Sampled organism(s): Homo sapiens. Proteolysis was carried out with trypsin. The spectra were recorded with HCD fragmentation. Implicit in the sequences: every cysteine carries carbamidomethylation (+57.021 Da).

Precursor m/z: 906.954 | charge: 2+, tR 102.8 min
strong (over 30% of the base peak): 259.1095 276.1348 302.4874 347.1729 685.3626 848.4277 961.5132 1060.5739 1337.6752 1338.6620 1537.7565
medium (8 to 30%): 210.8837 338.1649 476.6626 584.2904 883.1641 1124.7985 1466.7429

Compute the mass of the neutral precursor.
Using (m/z − 1.00728) × 2, the mass is 1811.893 Da.

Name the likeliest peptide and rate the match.
FQAEGGYVLYPQIGDR (99%)

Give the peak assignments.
{"y6": 685.3626, "y7": 848.4277, "y8": 961.5132, "y9": 1060.5739, "y12": 1337.6752, "y14": 1537.7565, "b2": 276.1348, "b3": 347.1729, "b13": 1466.7429, "b2-NH3": 259.1095}